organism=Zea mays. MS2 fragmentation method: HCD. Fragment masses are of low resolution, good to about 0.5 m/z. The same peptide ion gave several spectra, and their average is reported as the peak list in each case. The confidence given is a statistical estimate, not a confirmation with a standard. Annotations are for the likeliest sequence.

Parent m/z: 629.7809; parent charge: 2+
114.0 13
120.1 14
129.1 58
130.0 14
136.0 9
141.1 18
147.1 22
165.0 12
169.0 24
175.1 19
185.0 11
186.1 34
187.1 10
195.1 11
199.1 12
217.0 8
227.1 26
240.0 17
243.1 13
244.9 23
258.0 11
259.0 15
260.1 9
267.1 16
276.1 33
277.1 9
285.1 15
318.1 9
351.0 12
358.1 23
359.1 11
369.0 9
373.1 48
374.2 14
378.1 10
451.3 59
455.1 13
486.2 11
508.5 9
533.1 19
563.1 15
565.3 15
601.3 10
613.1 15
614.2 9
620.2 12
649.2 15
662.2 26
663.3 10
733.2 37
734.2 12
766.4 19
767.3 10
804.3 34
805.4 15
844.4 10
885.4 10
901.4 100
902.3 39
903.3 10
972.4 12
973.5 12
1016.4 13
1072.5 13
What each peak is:
175.1 → y1
276.1 → y2
533.1 → y4
662.2 → y5
733.2 → y6
804.3 → y7
901.4 → y8
451.3 → y8++
1016.4 → y9
114.0 → b1
243.1 → b2
358.1 → b3
455.1 → b4
663.3 → y5 iso1
734.2 → y6 iso1
805.4 → y7 iso1
902.3 → y8 iso1
Match: (ac)-AEDPAAEQETR
P(correct): 99%
Molecular formula: C50H79N15O23
Theoretical neutral mass: 1257.5473 Da
Matched intensity: 40%
Bond coverage: 9 of 10